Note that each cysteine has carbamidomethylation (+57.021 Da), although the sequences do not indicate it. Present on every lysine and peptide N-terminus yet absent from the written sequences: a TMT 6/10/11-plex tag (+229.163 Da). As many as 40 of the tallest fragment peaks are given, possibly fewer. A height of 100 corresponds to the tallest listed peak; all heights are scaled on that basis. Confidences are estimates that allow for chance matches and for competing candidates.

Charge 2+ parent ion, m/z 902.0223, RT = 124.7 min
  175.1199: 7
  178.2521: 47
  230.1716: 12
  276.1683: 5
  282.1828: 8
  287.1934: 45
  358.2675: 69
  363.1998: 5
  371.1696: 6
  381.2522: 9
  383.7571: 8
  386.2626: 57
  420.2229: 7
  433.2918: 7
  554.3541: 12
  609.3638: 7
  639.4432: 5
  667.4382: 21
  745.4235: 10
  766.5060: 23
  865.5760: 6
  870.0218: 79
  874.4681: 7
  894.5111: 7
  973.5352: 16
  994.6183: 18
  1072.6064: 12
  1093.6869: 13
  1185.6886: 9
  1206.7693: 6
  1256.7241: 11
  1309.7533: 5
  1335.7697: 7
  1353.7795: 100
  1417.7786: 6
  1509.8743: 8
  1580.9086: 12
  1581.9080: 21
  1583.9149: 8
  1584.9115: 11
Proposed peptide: GVPALVVEVLSM[Oxidation]STR (confidence 0.99)
PTMs: oxidation on M12 | Error: +7.0 ppm | Explained intensity: 80% | Backbone bonds with an ion: 12 of 14 | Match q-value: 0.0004 | Protein's organism: Desulfitobacterium hafniense | Neutral mass: 1802.030 Da
Ions assigned: 175.12 = y1, 230.17 = cleaved tag, 276.17 = y2, 282.18 = int. PAL, 287.19 = b1, 358.27 = a2, 363.20 = y3, 381.25 = int. VPAL, 386.26 = b2, 554.35 = b4, 609.36 = int. PALVVE, 639.44 = a5, 667.44 = b5, 745.42 = y7-CH4SO, 766.51 = b6, 865.58 = b7, 870.02 = prec-CH4SO(2+), 874.47 = y8-CH4SO, 973.54 = y9-CH4SO, 994.62 = b8, 1072.61 = y10-CH4SO, 1093.69 = b9, 1185.69 = y11-CH4SO, 1206.77 = b10, 1256.72 = y12-CH4SO, 1353.78 = y13-CH4SO, 1417.78 = y13, 1509.87 = b13-H2O

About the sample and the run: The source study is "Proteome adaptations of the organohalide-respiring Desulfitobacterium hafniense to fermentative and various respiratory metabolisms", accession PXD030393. Species sampled: Desulfitobacterium hafniense DCB-2. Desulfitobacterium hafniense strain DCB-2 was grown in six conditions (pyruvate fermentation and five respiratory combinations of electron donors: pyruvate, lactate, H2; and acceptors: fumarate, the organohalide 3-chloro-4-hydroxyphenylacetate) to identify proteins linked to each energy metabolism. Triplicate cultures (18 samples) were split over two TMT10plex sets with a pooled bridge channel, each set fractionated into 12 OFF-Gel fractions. Recorded for this sample: strain: DCB-2; material: cells; extract: OFF-Gel peptide fraction; fraction: 07. Cleavage enzyme: trypsin. The instrument in this experiment was Orbitrap Fusion Lumos; ions were fragmented by HCD.